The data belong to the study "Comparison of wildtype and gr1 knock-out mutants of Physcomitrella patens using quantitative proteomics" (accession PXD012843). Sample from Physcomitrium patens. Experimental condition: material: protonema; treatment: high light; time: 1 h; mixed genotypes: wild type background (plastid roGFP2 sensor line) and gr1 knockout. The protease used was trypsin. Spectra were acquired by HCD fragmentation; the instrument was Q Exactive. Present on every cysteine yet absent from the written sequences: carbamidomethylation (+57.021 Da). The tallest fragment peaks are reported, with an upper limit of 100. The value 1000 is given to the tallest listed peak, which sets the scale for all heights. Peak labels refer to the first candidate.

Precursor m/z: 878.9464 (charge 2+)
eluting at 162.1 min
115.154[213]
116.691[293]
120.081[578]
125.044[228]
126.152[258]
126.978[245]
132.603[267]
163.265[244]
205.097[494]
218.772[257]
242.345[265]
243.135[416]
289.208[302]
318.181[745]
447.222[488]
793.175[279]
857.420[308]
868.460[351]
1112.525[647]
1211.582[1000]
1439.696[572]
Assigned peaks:
- 868.460: y7
- 1112.525: y9
- 1211.582: y10
- 1439.696: y12
- 205.097: b2
- 318.181: b3
- 447.222: b4
- 243.135: int IE
- 120.081: imm. F
Interpretation: GFIEVVDELEHVQDK
Confidence in the match: fairly confident
Modifications: none
Elemental formula: C78H121N19O27
Monoisotopic mass: 1755.8679 Da
Error: +5.9 ppm
Bonds covered: 6 of 14
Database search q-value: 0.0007
Protein match: Uncharacterized protein (LOC112285932, A0A2K1K6D3)
Protein's organism: Physcomitrium patens